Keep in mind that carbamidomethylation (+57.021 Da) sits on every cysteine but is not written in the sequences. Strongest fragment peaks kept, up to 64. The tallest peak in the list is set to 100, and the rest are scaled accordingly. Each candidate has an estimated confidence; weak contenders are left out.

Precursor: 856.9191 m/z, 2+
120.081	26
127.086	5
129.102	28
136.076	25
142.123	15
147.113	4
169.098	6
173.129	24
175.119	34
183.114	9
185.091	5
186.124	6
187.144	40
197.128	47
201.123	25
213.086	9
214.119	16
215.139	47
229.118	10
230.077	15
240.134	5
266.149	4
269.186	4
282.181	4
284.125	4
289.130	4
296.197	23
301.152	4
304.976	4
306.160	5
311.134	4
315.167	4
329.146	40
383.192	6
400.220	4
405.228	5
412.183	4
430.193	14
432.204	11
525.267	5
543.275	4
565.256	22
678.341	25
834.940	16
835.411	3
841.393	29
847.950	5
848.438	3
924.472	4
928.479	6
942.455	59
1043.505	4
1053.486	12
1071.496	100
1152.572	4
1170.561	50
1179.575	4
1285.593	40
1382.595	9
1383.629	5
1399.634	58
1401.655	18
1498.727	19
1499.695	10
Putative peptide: ITVNDVETYLCVMR
Conf.: 99%
Mods: only the fixed ones; Calculated mass: 1711.8273 Da; Precursor mass error: -2.1 ppm; Matched intensity: 73%; Bond coverage: 11 of 13; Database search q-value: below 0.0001; Precursor neutral mass: 1711.824 Da; Order taken from the database: I1-T2, T8-Y9
Peak identities:
immonium Y	136.076
int. TV-CO	173.129
y1	175.119
int. TV-H2O	183.114
int. VN-CO	186.124
a2	187.144
b2-H2O	197.128
int. TV	201.123
int. VN	214.119
b2	215.139
int. VE	229.118
int. ND	230.077
y2-NH3	289.130
b3-H2O	296.197
y2	306.160
int. TVN	315.167
int. VND	329.146
y3	405.228
int. TVND	430.193
b5-H2O	525.267
b5	543.275
y4	565.256
y5	678.341
y7	942.455
y8-H2O	1053.486
y8	1071.496
y9	1170.561
y10	1285.593
y11-NH3	1382.595
y11	1399.634

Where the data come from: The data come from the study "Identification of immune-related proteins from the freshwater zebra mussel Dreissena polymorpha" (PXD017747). This one is from Dreissena polymorpha. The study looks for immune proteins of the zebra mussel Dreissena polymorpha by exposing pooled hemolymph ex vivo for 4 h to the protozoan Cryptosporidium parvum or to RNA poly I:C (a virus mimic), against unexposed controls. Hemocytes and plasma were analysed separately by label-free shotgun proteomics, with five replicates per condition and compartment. The digestion used trypsin. Source instrument: Q Exactive HF.